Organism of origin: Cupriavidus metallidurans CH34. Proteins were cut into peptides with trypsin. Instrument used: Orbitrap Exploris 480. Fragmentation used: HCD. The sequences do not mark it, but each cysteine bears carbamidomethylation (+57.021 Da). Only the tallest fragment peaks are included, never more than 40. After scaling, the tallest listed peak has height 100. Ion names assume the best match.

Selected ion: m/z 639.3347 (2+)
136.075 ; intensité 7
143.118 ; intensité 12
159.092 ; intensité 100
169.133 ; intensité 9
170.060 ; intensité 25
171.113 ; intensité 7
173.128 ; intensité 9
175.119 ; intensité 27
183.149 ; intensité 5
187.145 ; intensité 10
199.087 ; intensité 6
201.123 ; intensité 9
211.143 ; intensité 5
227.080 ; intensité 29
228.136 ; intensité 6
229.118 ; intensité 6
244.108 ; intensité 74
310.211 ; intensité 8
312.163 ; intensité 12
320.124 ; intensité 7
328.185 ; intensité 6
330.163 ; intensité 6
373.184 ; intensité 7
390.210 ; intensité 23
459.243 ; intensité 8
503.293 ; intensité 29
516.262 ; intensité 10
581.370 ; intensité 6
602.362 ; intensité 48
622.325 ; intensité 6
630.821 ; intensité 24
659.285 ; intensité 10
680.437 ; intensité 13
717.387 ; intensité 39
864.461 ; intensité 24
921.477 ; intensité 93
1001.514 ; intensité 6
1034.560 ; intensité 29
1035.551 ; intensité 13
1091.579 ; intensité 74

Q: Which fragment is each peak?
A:
175.12: y1
390.21: y3
503.29: y4
602.36: y5
717.39: y6
864.46: y7
921.48: y8
1034.56: y9
1091.58: y10
244.11: b2
373.18: y3-17
630.82: parent-17(2+)
143.12: GL-28 internal
171.11: GL internal
173.13: LS-28 internal
201.12: LS internal
228.14: GLG internal
320.12: GFD internal
328.19: DVL internal
159.09: W immonium

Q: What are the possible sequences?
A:
* WGLGFDVLSQR | 0.99

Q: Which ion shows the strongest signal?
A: At m/z 159.092: W immonium, corresponding to the immonium ion of tryptophan.

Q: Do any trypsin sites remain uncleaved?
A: Missed sites: 0.

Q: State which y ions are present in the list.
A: y1, y3, y4, y5, y6, y7, y8, y9 and y10.

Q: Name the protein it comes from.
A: L-carnitine dehydratase/bile acid-inducible protein F (Rmet_5895, Q1LAS2), residues 108 to 118.